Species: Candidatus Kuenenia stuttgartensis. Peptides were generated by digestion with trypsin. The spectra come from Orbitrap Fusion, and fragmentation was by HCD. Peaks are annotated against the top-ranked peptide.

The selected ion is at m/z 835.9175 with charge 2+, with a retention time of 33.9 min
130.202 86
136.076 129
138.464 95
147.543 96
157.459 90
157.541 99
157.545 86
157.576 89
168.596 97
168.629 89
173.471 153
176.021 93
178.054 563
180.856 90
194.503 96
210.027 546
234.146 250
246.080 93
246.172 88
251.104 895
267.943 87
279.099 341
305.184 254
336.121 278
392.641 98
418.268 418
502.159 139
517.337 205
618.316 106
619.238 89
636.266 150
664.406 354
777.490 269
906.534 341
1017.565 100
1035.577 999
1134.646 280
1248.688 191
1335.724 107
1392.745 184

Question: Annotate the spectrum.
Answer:
mz,ion
234.146,y2 +SK
305.184,y3 +A
418.268,y4 +L
517.337,y5 +V
664.406,y6 +F
777.490,y7 +I
906.534,y8 +E
1035.577,y9 +E
1134.646,y10 +V
1248.688,y11 +N
1335.724,y12 +S
1392.745,y13 +G
279.099,b2 +DY
336.121,b3 +G
636.266,b6 +SNV
1017.565,y9-H2O
619.238,b6-NH3
251.104,a2
136.076,imm. Y

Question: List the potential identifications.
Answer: DYGSNVEEIFVLASK
Confidence in the match: confident, 99%
Alternatives: none

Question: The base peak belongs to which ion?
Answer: m/z 1035.577, ion y9, the last 9 residues (EEIFVLASK), charge 1+.